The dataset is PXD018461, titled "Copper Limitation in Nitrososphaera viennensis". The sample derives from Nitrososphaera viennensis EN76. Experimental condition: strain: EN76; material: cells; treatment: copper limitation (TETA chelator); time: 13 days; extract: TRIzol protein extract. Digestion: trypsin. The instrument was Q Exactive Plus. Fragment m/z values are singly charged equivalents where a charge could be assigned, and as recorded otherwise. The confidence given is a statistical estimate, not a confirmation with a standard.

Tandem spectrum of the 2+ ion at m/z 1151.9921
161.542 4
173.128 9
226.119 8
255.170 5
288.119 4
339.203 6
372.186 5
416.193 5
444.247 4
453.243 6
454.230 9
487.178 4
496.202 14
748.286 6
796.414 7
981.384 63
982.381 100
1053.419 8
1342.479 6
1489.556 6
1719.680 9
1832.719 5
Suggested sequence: SLNGVLTEFC[+57.0215]EAPPADDHN[+0.9840]SE 80%
Measured neutral mass: 2301.970 Da
Explained peaks: [(173.128, "a2"), (372.186, "b4"), (453.243, "b5-H2O"), (454.230, "b5-NH3"), (487.178, "y4"), (496.202, "internal PPADD"), (796.414, "b8-H2O"), (982.381, "y9"), (1053.419, "y10"), (1342.479, "y12"), (1489.556, "y13"), (1832.719, "y16")]